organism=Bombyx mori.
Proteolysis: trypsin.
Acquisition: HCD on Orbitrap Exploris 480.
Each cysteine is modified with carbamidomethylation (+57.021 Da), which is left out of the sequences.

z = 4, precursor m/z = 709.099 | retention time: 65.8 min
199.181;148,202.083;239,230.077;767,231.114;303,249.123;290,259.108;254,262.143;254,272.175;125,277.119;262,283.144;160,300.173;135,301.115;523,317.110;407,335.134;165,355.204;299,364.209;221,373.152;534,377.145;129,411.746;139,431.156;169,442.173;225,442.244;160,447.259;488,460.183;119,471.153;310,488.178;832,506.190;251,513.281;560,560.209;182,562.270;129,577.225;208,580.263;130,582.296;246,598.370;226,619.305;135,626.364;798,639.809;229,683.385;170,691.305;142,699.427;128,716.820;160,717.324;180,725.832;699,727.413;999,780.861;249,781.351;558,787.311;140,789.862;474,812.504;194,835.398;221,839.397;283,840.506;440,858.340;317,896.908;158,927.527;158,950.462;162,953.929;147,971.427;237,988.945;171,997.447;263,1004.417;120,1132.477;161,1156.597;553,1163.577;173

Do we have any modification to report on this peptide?
No, nothing to report.

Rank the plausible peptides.
RDGLALTLSNDVQGDDGRPAYGDGKDK (99%)

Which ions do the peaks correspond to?
- 727.413: b7
- 626.364: b6
- 230.077: int ND
- 725.832: y14^2
- 513.281: b5
- 781.351: y15-NH3^2
- 1156.597: b11
- 301.115: int QGD
- 447.259: y4
- 789.862: y15^2
- 317.110: int SND
- 355.204: b7-H2O^2
- 839.397: y16^2
- 997.447: y19^2
- 262.143: y2
- 780.861: y15-H2O^2
- 582.296: y11^2
- 202.083: int SN
- 639.809: y12^2
- 598.370: a6
- 835.398: y8-H2O
- 364.209: b7^2
- 717.324: y14-NH3^2
- 1163.577: y11
- 988.945: y19-NH3^2
- 950.462: y9
- 442.244: b4
- 896.908: y17^2
- 927.527: b9
- 953.929: y18^2
- 411.746: b8-H2O^2
- 619.305: y6
Looks chimeric with: YGNLLASCSYDR [z=2] - b3 335.134, y6 787.311, y7 858.340, y8 971.427